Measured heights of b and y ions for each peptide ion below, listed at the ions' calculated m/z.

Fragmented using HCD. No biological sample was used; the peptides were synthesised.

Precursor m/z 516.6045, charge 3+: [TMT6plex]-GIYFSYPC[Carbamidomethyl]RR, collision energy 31
-----
- [166.114:2] = y2(2+)
- [175.119:50] = y1
- [287.192:3] = b1
- [294.655:22] = y4(2+)
- [331.220:2] = y2
- [376.187:6] = y5(2+)
- [400.276:19] = b2
- [419.703:4] = y6(2+)
- [491.251:2] = y3
- [493.237:5] = y7(2+)
- [563.339:51] = b3
- [574.769:6] = y8(2+)
- [588.303:21] = y4
- [631.311:4] = y9(2+)
- [687.347:100] = b9(2+)
- [710.407:40] = b4
- [797.440:50] = b5
- [838.399:2] = y6
- [960.503:10] = b6
-----

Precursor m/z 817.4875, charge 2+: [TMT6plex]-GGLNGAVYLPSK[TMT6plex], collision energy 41
-----
- [287.192:13] = b1
- [344.213:31] = b2
- [376.276:36] = y1
- [457.297:21] = b3
- [463.308:13] = y2
- [560.361:100] = y3
- [571.340:28] = b4
- [628.362:42] = b5
- [673.445:18] = y4
- [699.399:90] = b6
- [798.467:65] = b7
- [836.508:9] = y5
- [935.576:4] = y6
- [961.530:41] = b8
- [1006.613:1] = y7
- [1063.635:2] = y8
- [1074.615:10] = b9
-----

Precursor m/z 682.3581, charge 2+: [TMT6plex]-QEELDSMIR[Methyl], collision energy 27
-----
- [189.135:48] = y1
- [302.219:9] = y2
- [358.229:21] = b1
- [487.271:13] = b2
- [520.291:100] = y4
- [616.314:16] = b3
- [748.402:13] = y6
- [844.425:89] = b5
- [877.445:15] = y7
- [931.457:10] = b6
- [1006.487:14] = y8
- [1062.497:23] = b7
-----

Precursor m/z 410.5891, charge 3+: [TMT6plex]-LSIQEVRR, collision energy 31
-----
- [175.119:89] = y1
- [215.648:58] = y3(2+)
- [331.220:9] = y2
- [343.254:25] = b1
- [430.288:100] = y3
- [444.257:19] = y7(2+)
- [528.324:15] = b7(2+)
- [543.370:36] = b3
- [559.331:10] = y4
- [671.429:18] = b4
- [687.390:7] = y5
- [800.474:30] = y6
- [887.506:6] = y7
- [899.540:7] = b6
-----

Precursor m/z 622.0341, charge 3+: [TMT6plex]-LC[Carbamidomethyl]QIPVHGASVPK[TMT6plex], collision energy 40
-----
- [343.254:9] = b1
- [376.276:16] = y1
- [462.777:4] = y7(2+)
- [473.328:100] = y2
- [503.285:19] = b2
- [539.307:4] = b7(2+)
- [567.818:5] = b8(2+)
- [572.397:5] = y3
- [603.337:14] = b9(2+)
- [631.344:59] = b3
- [659.429:6] = y4
- [730.466:5] = y5
- [744.428:47] = b4
- [787.488:13] = y6
- [841.480:6] = b5
- [924.546:2] = y7
- [940.549:16] = b6
-----

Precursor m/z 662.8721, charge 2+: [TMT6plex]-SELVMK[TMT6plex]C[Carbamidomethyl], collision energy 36
-----
- [317.202:19] = b1
- [446.245:62] = b2
- [536.306:41] = y2
- [559.329:79] = b3
- [573.852:42] = b6(2+)
- [658.397:100] = b4
- [667.347:61] = y3
- [766.415:35] = y4
- [789.438:47] = b5
- [879.499:33] = y5
- [1008.542:21] = y6
-----

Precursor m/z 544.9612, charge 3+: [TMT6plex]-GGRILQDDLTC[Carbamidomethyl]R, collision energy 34
-----
- [175.119:20] = y1
- [250.661:10] = b3(2+)
- [485.288:50] = b7(2+)
- [542.801:100] = b8(2+)
- [549.281:40] = y4
- [599.343:20] = b9(2+)
- [649.867:20] = b10(2+)
- [664.308:30] = y5
- [779.335:10] = y6
-----

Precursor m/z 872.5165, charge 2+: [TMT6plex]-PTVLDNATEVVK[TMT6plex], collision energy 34
-----
- [376.276:100] = y1
- [428.271:36] = b2
- [475.344:38] = y2
- [527.339:45] = b3
- [574.413:29] = y3
- [640.423:31] = b4
- [703.455:14] = y4
- [755.450:76] = b5
- [804.503:21] = y5
- [869.493:19] = b6
- [875.540:17] = y6
- [940.530:14] = b7
- [989.583:38] = y7
- [1041.578:7] = b8
- [1104.610:14] = y8
- [1170.620:19] = b9
- [1217.694:17] = y9
- [1269.689:17] = b10
- [1316.762:5] = y10
- [1368.757:10] = b11
-----

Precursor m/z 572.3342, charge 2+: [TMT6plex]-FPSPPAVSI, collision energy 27
-----
- [132.102:13] = y1
- [219.134:100] = y2
- [318.202:9] = y3
- [377.239:12] = b1
- [486.292:3] = y5
- [561.323:48] = b3
- [583.345:10] = y6
- [826.466:92] = b6
- [925.534:71] = b7
- [1012.567:6] = b8
-----

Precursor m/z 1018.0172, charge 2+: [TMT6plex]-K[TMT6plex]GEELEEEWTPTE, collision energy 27
-----
- [249.108:9] = y2
- [346.161:57] = y3
- [447.209:14] = y4
- [572.834:4] = b6(2+)
- [587.428:2] = b1
- [633.288:1] = y5
- [637.356:7] = b7(2+)
- [701.877:40] = b8(2+)
- [773.492:1] = b3
- [794.917:41] = b9(2+)
- [845.440:100] = b10(2+)
- [893.967:2] = b11(2+)
- [902.535:2] = b4
- [944.491:8] = b12(2+)
- [1015.619:2] = b5
- [1144.661:4] = b6
- [1273.704:3] = b7
- [1402.747:6] = b8
- [1588.826:4] = b9
- [1689.874:5] = b10
-----

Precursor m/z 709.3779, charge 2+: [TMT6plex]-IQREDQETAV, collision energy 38
-----
- [118.086:5] = y1
- [189.123:9] = y2
- [290.171:2] = y3
- [343.254:11] = b1
- [436.245:100] = b5(2+)
- [471.313:8] = b2
- [500.275:9] = b6(2+)
- [547.272:3] = y5
- [564.796:45] = b7(2+)
- [615.320:43] = b8(2+)
- [650.838:31] = b9(2+)
- [871.484:11] = b5
- [947.443:2] = y8
- [999.542:3] = b6
- [1075.501:5] = y9
- [1128.585:5] = b7
- [1229.632:2] = b8
-----

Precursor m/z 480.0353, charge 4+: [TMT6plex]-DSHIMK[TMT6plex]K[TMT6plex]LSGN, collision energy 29
-----
- [133.061:17] = y1
- [190.082:4] = y2
- [277.114:4] = y3
- [285.148:58] = b3(2+)
- [341.690:27] = b4(2+)
- [345.197:100] = b1
- [374.232:1] = y5(2+)
- [390.198:3] = y4
- [390.895:14] = b6(3+)
- [407.210:3] = b5(2+)
- [432.229:19] = b2
- [450.284:5] = y8(3+)
- [495.971:9] = y9(3+)
- [509.981:17] = b7(3+)
- [524.981:45] = y10(3+)
- [547.676:10] = b8(3+)
- [552.861:32] = y6(2+)
- [569.288:68] = b3
- [576.686:9] = b9(3+)
- [595.694:17] = b10(3+)
- [618.381:100] = y7(2+)
- [674.923:50] = y8(2+)
- [747.456:4] = y5
-----